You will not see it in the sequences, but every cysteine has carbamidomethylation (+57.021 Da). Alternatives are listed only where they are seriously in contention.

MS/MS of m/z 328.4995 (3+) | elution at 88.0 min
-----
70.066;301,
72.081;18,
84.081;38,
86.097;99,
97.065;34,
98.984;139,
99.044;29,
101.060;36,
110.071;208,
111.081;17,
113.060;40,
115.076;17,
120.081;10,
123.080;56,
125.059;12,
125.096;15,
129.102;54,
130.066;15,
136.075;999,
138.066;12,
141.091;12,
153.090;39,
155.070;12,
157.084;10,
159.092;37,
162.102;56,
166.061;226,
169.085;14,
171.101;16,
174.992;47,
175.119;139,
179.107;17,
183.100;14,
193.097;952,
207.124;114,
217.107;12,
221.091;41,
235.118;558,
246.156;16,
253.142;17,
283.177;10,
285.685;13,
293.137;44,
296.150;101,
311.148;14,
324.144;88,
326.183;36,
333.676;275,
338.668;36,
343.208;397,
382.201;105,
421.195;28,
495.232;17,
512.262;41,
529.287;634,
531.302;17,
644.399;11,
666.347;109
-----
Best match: GYPHWPAR
Reliability: 0.99
Precursor error: -0.7 ppm
Share of listed intensity explained: 80%
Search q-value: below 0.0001
Precursor neutral mass: 982.477 Da
Order not fixed by the main ion series: G1-Y2
Fragment assignments: 70.066 -> Imm-P | 110.071 -> Imm-H | 136.075 -> Imm-Y | 159.092 -> Imm-W | 175.119 -> y1 | 193.097 -> a2 | 207.124 -> internal PH-CO | 221.091 -> b2 | 235.118 -> internal PH | 246.156 -> y2 | 296.150 -> internal HW-CO | 324.144 -> internal HW | 326.183 -> y3-NH3 | 333.676 -> y5(2+) | 343.208 -> y3 | 382.201 -> y6(2+) | 421.195 -> internal PHW | 512.262 -> y4-NH3 | 529.287 -> y4 | 666.347 -> y5

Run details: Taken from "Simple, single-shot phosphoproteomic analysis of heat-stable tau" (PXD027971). The study's record names Macaca mulatta and Rattus norvegicus. Experimental condition: material: dorsolateral prefrontal cortex; time: 19.5 years of age; age group: aged, low tau phosphorylation; extract: heat-stable fraction, total lysate (unenriched). Protease for the digest: trypsin. Analysis was carried out on Q Exactive.